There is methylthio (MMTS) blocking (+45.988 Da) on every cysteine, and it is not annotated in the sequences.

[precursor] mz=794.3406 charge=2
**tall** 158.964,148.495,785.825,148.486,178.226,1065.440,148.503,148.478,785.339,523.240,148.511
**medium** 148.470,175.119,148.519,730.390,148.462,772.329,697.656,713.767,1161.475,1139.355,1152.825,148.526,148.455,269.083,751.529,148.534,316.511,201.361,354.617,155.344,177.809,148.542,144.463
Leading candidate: RNHDGECTAAPTNR [60%]; else something else [40%]
Peak labels: y1+ 175.119, y7+ 730.390, y10+ 1065.440, b4+ 523.240, prec-H2O++ 785.339, prec-NH3++ 785.825

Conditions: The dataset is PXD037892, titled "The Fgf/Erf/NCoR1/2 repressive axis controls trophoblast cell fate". The sample derives from Mus musculus. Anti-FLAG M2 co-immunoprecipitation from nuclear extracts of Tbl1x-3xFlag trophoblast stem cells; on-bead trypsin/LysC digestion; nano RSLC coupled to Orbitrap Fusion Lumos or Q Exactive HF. Conditions of this sample: strain: TSGFP trophoblast stem cell line; material: trophoblast stem cells; genotype: Tbl1x-3xFlag overexpression; treatment: PD0325901; dose: 3 µM; extract: anti-FLAG co-immunoprecipitation of nuclear extract, on-bead digest; method: Orbitrap Fusion Lumos. Protease for the digest: trypsin. MS/MS fragmentation: HCD.